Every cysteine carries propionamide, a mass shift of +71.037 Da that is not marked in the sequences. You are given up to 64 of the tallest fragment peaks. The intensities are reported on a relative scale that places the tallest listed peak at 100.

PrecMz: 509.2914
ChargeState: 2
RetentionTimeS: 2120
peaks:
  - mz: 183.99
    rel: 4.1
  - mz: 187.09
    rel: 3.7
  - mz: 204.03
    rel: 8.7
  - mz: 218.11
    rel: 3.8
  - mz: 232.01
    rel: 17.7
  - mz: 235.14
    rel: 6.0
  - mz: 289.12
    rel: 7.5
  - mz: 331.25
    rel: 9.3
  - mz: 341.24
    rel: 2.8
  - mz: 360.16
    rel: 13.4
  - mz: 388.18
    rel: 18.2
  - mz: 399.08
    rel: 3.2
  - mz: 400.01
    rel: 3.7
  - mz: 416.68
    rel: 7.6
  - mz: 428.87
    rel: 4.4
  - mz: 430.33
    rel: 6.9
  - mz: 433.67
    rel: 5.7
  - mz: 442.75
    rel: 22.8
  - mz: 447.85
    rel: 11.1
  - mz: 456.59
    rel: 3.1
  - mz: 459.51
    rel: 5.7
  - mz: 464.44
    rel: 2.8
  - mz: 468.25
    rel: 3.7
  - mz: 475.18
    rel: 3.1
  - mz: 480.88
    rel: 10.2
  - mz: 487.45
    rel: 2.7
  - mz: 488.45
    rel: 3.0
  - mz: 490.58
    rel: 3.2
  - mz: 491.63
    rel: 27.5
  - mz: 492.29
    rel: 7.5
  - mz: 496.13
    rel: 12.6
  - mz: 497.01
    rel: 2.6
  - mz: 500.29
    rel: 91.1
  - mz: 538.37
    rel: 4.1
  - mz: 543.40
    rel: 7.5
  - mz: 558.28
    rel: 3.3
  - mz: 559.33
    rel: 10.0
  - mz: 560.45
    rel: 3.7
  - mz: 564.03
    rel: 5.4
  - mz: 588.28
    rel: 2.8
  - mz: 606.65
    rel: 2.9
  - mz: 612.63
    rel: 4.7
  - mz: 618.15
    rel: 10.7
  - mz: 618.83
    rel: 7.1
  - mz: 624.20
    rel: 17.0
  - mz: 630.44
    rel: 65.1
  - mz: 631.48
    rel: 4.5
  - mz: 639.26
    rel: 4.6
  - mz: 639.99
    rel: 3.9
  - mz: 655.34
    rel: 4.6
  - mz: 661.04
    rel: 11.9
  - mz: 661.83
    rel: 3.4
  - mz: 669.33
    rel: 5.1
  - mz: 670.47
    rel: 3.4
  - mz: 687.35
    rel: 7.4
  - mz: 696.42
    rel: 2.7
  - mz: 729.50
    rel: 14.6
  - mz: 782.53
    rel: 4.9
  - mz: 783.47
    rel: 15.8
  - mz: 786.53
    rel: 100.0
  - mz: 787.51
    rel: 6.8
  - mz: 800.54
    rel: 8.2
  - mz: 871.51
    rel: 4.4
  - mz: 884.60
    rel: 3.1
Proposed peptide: GCGVSLVIAK
Certainty: 99%
Mods: only the fixed ones
Chemical formula: C44H80N12O13S
Calculated mass: 1016.5689 Da
Precursor error: -0.6 ppm
Share of listed intensity explained: 61%
Order not shown by the fragments: none
Fragment assignments: 786.53: y8; 500.29: parent-H2O^2; 630.44: y6; 388.18: b4; 232.01: b2; 729.50: y7; 360.16: a4; 480.88: y9^2; 331.25: y3; 204.03: a2; 800.54: b8; 543.40: y5; 289.12: b3; 687.35: b7; 430.33: y4; 787.51: y8 13C; 669.33: b7-H2O; 782.53: b8-H2O; 631.48: y6 13C; 871.51: b9; 218.11: y2; 475.18: b5; 588.28: b6

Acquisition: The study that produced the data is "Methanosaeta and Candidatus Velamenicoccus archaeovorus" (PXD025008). Sample conditions: run type: fraction series; organism: Methanosaeta and Candidatus Velamenicoccus archaeovorus (enrichment culture); material: cells; medium: methanogenic medium with limonene as carbon source; extract: 10 000 S pellet (10kS cells); fraction: gel slice 10. The proteins were cleaved with trypsin. The instrument was LTQ Orbitrap Velos, and the fragmentation method was CID. Fragment m/z values are accurate only to about 0.5.